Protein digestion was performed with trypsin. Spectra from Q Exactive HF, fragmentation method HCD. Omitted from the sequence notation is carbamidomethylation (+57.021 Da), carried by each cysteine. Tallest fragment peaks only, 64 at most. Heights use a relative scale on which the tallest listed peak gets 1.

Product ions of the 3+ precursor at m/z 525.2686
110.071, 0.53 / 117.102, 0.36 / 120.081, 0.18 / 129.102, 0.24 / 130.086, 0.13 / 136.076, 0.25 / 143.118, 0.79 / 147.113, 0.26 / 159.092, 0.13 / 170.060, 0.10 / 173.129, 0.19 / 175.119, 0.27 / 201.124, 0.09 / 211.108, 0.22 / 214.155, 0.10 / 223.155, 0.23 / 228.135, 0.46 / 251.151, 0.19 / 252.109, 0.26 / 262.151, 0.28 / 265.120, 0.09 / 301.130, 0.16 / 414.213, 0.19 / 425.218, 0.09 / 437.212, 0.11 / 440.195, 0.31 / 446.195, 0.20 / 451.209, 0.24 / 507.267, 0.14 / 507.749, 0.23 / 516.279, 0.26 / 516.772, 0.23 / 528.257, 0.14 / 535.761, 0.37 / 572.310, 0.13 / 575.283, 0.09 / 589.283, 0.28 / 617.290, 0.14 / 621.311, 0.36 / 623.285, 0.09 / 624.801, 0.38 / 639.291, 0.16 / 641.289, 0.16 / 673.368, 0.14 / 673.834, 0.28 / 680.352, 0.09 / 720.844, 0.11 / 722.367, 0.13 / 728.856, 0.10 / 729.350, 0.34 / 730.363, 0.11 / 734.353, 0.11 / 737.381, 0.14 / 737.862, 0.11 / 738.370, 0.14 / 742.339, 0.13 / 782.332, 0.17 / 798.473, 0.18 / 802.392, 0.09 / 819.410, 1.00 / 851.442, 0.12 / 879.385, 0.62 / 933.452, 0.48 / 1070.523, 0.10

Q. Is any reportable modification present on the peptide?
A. No, there is none to report.

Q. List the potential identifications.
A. VQIYHNPTNNAFR [0.99]

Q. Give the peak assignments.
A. imm(H) 110.071, imm(F) 120.081, imm(Y) 136.076, y1 175.119, b2-NH3 211.108, b2 228.135, int(HN) 252.109, int(YH) 301.130, int(IYH) 414.213, y4 507.267, int(IYHN) 528.257, y9^2+ 535.761, y10^2+ 617.290, y5 621.311, y11^2+ 673.834, y12-H2O^2+ 728.856, y12-NH3^2+ 729.350, b6-H2O 737.381, y12^2+ 737.862, y7-NH3 802.392, y7 819.410, y8 933.452, y9 1070.523

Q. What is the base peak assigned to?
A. Assignment for m/z 819.410: y7, i.e. the last 7 residues (PTNNAFR), charge 1+.

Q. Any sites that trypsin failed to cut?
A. No missed sites.